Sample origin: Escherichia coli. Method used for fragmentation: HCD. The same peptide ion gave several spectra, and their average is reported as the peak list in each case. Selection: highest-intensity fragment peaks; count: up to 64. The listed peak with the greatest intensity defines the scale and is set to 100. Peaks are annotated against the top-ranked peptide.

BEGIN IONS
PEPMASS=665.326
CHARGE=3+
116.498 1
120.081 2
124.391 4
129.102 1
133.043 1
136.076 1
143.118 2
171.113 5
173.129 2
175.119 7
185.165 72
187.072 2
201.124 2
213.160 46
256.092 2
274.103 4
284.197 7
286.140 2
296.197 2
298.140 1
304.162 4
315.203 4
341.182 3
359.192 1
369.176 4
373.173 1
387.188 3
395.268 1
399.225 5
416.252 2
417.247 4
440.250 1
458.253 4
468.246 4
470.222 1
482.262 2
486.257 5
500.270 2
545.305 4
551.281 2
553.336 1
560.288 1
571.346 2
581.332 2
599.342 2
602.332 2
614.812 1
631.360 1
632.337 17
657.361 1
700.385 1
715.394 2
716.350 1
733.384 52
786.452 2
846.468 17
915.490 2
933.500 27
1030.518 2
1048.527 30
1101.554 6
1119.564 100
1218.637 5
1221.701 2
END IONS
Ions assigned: 315.203 = y3 +PAK, 416.252 = y4 +T, 602.332 = y5 +W, 786.452 = y7 +AL, 915.490 = y8 +E, 458.253 = y8 2+, 631.360 = b5, 129.102 = y1-H2O, 201.124 = y2-NH3, 399.225 = y4-NH3, 500.270 = b4-H2O, 387.188 = b6-H2O 2+, 120.081 = imm. F, 133.043 = imm. C(cam)
Best match: FVRDIC(+57.02)QC(+57.02)EALWTPAK
Chance of being right: 90%
Other possibilities: none found
Modifications: carbamidomethylation on C6 and carbamidomethylation on C8; Chemical formula: C88H136N24O25S2; Calculated mass: 1992.9550 Da; Explained intensity: 6%; Backbone bonds with an ion: 6 of 15; Taxon: Escherichia coli